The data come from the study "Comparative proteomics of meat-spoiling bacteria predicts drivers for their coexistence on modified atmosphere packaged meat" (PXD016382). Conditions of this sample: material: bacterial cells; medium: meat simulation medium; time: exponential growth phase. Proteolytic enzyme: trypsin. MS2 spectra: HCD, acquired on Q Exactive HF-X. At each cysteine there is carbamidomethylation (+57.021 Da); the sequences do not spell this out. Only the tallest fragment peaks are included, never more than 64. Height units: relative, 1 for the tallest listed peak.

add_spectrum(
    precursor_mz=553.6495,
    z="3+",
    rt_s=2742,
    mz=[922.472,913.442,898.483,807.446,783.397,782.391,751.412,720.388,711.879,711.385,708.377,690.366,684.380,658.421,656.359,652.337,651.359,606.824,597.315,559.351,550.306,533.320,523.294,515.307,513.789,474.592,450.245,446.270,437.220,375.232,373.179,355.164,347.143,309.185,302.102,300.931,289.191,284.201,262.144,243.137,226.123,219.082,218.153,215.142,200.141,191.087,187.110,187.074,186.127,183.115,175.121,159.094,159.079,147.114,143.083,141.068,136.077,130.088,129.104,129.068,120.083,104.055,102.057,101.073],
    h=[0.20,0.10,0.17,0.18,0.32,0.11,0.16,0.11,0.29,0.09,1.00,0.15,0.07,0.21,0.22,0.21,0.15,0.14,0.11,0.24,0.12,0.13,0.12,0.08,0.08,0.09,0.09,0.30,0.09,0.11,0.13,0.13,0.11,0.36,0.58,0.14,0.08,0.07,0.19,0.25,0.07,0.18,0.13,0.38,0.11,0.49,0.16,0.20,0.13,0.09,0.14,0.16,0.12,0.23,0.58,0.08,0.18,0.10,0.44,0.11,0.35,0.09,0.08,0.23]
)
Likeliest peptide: GKLFSPANGEVIAIDK, very likely
Monoisotopic mass: 1657.9039 Da
Precursor error: +13.7 ppm
Share of listed intensity explained: 22%
Order taken from the database: G1-K2, L3-S5, P6-E10
Assignments:
mz,ion
102.057,imm E
120.083,imm F
129.104,y1-H2O
130.088,y1-NH3
147.114,y1
186.127,b2
262.144,y2
375.232,y3
446.270,y4
515.307,b5-H2O
533.320,b5
559.351,y5
658.421,y6
684.380,b7-NH3
Another precursor seems to contribute: SMQVADKFVEAYAAK [z=3] - y2 218.153, b2 219.082, y3 289.191, b3 347.143, y5 523.294, y6 652.337, y7 751.412, y8 898.483